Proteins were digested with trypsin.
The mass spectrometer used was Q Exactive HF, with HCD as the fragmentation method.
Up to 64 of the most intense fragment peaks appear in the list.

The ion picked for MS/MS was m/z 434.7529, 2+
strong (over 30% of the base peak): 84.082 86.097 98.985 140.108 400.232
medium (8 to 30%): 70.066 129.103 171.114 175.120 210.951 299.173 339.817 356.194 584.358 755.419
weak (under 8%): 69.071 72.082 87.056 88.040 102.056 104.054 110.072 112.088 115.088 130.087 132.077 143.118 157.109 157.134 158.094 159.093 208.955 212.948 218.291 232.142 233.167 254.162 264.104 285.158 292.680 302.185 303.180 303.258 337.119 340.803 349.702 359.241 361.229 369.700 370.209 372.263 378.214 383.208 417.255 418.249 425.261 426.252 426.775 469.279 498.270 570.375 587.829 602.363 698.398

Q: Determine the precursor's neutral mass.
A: 867.491 Da; that is (m/z − 1.00728) times 2.

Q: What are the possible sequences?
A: IGNK(+56.03)PAGR, fairly high

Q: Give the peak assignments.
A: 86.10 (Imm-L/I), 400.23 (y4), 175.12 (y1), 755.42 (y7), 70.07 (Imm-P), 356.19 (int(GNK(+56.03))), 171.11 (b2), 299.17 (int(NK(+56.03))), 584.36 (y5), 469.28 (b4), 698.40 (y6), 292.68 (y5^2+), 87.06 (Imm-N), 112.09 (Imm-R-NH3), 303.18 (y3), 349.70 (y6^2+), 143.12 (a2), 158.09 (y1-NH3), 232.14 (y2), 285.16 (b3), 383.21 (y4-NH3), 378.21 (y7^2+), 157.11 (y1-H2O), 369.70 (y7-NH3^2+)

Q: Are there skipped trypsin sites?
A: None present.

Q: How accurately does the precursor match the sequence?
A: The m/z calculates to 434.7536, so the error is -1.6 ppm.

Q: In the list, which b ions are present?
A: b2, b3 and b4.

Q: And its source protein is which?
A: Peptidyl-prolyl cis-trans isomerase E (PPIE, Q9UNP9), residues 148 to 155.